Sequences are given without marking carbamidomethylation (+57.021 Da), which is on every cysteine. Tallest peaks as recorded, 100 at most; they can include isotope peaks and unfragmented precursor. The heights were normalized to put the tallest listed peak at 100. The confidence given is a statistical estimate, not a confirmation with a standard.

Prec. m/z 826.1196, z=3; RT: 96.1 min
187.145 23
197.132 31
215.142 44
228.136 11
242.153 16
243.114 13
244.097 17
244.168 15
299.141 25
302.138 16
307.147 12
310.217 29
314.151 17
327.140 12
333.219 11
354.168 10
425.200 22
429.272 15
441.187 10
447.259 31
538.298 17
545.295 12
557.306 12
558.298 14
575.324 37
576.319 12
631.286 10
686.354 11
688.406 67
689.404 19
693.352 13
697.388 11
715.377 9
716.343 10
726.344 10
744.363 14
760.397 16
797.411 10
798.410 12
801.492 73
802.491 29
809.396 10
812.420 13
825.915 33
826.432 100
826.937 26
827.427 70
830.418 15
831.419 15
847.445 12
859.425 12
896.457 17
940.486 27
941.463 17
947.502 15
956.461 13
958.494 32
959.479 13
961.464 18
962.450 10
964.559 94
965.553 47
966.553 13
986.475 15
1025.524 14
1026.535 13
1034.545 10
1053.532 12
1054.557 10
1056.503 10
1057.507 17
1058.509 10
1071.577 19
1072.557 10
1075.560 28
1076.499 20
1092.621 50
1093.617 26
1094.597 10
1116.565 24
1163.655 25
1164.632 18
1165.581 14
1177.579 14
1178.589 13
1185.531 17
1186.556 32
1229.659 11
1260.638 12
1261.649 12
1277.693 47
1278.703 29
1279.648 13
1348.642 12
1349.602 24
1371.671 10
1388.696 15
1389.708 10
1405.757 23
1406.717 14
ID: ITITGTQDQIQNAQYLLQNSVK (confidence 99%)
Formula: C107H178N30O37
Monoisotopic mass: 2475.2969 Da
Precursor mass error: +16.2 ppm
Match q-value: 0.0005
Source protein: Heterogeneous nuclear ribonucleoprotein K (HNRNPK, P61978)
Protein positions: 435-456
Protein's organism: Homo sapiens
Specificity: one end was not made by the enzyme
Order not fixed by the main ion series: I1-T2, I3-T4, G5-D8, S20-K22
Annotated peaks:
y3 333.219
y4 447.259
y5 575.324
y6 688.406
y7 801.492
y8 964.559
y9 1092.621
y10 1163.655
y11 1277.693
y12 1405.757
b2 215.142
b4 429.272
b8 830.418
b9 958.494
b10 1071.577
y5-H2O 557.306
y5-NH3 558.298
y9-NH3 2+ 538.298
b2-H2O 197.132
b3-H2O 310.217
b7-H2O 697.388
b8-H2O 812.420
b9-H2O 940.486
b9-NH3 941.463
b10-NH3 1054.557
a2 187.145
internal QI 242.153
internal QN 243.114
internal QD 244.097
internal QNA 314.151
y6 iso1 689.404
y7 iso1 802.491
b8 iso1 831.419
y9 iso1 1093.617
y11 iso1 1278.703

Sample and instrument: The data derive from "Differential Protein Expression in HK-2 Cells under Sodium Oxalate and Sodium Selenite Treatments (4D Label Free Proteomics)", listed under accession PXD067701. The biological source of the sample is Homo sapiens. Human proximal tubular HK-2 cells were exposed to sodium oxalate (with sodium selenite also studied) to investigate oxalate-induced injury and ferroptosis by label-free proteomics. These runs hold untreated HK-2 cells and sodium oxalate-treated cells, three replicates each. The sample: strain: HK-2; material: cells. The digesting enzyme was trypsin. The fragmentation method was HCD, and the measurements were made on Q Exactive.